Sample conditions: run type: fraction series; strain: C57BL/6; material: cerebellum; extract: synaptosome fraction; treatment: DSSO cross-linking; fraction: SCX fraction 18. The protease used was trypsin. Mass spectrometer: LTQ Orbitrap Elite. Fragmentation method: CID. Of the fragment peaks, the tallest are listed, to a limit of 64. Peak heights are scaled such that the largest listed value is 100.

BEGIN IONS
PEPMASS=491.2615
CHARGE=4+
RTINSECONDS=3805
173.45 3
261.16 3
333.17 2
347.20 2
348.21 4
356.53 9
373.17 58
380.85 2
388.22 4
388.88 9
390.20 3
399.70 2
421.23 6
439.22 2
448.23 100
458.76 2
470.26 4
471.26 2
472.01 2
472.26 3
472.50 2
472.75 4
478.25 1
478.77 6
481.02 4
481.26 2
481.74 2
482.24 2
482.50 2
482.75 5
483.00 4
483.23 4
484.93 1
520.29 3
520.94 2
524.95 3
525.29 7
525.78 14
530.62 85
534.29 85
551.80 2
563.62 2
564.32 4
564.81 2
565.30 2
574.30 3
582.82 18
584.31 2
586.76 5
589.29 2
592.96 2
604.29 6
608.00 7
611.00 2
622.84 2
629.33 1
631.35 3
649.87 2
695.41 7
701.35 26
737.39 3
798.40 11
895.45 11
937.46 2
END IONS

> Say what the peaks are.
261.16 -> y2 +NK; 390.20 -> y3 +E; 604.29 -> y5 +DV; 701.35 -> y6 +P; 798.40 -> y7 +P; 399.70 -> y7++; 895.45 -> y8 +P; 448.23 -> y8++; 530.62 -> y14+++; 373.17 -> b3 +KED; 470.26 -> b8++; 534.29 -> b9++ +Q; 356.53 -> b9+++; 582.82 -> b10++ +P; 388.88 -> b10+++; 631.35 -> b11++ +P; 421.23 -> b11+++; 737.39 -> b13++ +PD; 524.95 -> b14+++ +V; 471.26 -> y4-H2O; 439.22 -> y8-H2O++; 525.29 -> b9-H2O++; 525.78 -> b9-NH3++; 574.30 -> b10-NH3++; 695.41 -> PKVELQ internal

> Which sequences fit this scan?
KEDPKVELQPPPDVENK (prob. 0.99)

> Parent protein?
MAP7 domain-containing protein 2 (Map7d2, A2AG50), residues 608 to 624.

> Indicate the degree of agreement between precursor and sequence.
We calculate m/z 491.2599, so the error is +3.2 ppm.

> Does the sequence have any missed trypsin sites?
Yes, 2: after K1 and K5.